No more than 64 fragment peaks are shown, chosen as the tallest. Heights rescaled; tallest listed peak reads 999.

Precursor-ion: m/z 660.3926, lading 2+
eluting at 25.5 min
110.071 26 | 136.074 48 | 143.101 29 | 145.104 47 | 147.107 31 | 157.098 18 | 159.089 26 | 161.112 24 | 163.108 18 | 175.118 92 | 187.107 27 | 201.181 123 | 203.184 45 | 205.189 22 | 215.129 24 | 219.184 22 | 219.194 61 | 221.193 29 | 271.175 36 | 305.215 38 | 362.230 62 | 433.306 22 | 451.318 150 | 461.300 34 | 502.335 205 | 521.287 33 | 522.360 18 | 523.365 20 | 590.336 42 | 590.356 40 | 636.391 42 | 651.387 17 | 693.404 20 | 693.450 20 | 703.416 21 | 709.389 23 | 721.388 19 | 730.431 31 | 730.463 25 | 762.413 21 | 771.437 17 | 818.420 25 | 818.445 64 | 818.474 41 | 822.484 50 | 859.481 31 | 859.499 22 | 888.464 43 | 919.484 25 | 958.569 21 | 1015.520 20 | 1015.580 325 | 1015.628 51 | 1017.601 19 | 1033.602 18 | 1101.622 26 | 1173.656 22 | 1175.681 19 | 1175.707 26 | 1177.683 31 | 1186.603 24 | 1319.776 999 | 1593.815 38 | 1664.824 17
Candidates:
* (itraq8)-GVELDTIIR: very high
PTMs: an iTRAQ 8-plex tag on the N-terminus | Molecular formula: C51[13C]7H102N15[15N]O18 | Theoretical neutral mass: 1318.7763 Da | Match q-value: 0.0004 | Observed mass: 1318.771 Da
Fragment ions:
parent: 1319.776
y4: 502.335
y1: 175.118
b5: 818.445
b1: 362.230
b3: 590.336
y2-NH3: 271.175
b2: 461.300
y7: 859.481
y6: 730.431
b6: 919.484
a2: 433.306
b4: 703.416
y8: 958.569
parent-H2O++: 651.387

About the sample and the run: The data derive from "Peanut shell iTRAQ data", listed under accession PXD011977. The biological source of the sample is Arachis hypogaea. Protease: trypsin. Spectra from TripleTOF 5600.